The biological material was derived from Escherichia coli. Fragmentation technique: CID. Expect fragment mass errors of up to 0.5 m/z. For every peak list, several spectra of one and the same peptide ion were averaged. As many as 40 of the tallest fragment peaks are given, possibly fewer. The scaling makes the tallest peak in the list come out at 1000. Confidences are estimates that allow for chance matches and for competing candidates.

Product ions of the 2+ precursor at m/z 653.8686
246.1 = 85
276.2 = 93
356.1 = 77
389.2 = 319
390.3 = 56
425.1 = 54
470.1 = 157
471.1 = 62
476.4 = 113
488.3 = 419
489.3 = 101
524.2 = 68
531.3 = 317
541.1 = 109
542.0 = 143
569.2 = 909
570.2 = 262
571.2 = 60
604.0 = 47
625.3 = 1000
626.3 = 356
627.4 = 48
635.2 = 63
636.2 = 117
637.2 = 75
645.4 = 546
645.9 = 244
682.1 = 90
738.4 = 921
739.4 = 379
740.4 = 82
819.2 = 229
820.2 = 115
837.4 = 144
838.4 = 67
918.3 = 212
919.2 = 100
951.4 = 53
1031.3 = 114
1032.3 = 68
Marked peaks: y_2 +TR (276.2) | y_3 +I (389.2) | y_4 +V (488.3) | y_5 +H (625.3) | y_6 +L (738.4) | y_7 +V (837.4) | y_8 +N (951.4) | y_8++ (476.4) | y_9++ +M (542.0) | b_3 +Q[-17.0265]LM (356.1) | b_4 +N (470.1) | b_5 +V (569.2) | b_6 +L (682.1) | b_7 +H (819.2) | b_8 +V (918.3) | b_9 +I (1031.3) | y_3 13C (390.3) | b_4 13C (471.1) | y_4 13C (489.3) | b_5 13C (570.2) | y_5 13C (626.3) | y_6 13C (739.4) | b_7 13C (820.2) | y_7 13C (838.4) | b_8 13C (919.2) | b_9 13C (1032.3)
Call: Q[-17.0265]LMNVLHVITR
Probability: 99%
Runners-up: none
Mods: cyclisation to pyroglutamate on Q1
Matched intensity: 77%
Order not fixed by the main ion series: Q1-L2, T10-R11